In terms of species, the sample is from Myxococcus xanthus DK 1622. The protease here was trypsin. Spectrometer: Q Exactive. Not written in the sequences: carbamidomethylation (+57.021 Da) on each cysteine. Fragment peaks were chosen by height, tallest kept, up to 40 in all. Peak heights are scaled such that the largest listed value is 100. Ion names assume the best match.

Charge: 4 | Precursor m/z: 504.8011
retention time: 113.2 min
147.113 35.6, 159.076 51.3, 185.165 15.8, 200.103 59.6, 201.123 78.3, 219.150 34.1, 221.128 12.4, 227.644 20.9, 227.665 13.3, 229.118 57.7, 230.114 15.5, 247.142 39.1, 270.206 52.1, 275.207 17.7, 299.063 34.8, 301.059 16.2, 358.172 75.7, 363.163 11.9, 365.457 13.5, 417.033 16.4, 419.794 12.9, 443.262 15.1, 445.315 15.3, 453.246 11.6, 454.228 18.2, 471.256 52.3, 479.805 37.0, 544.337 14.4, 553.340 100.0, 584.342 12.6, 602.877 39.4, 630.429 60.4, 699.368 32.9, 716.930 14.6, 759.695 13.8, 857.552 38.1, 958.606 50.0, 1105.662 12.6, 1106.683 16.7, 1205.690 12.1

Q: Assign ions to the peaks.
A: 147.113 -> y1 +K, 275.207 -> y2 +K, 445.315 -> y4 +AV, 630.429 -> y6 +GK, 857.552 -> y8 +NI, 958.606 -> y9 +T, 479.805 -> y9^2, 1105.662 -> y10 +F, 553.340 -> y10^2, 602.877 -> y11^2 +V, 716.930 -> y13^2 +DI, 159.076 -> b2 +SA, 230.114 -> b3 +A, 358.172 -> b4 +Q, 471.256 -> b5 +I, 584.342 -> b6 +L, 699.368 -> b7 +D, 544.337 -> y10-18^2, 453.246 -> b5-18, 454.228 -> b5-17, 443.262 -> a5, 200.103 -> internal-AQ, 201.123 -> internal-LD-28, 229.118 -> internal-LD, 363.163 -> internal-FTN

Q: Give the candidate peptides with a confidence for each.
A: SAAQILDIVFTNIGKAVKK
How sure: near certain, 99%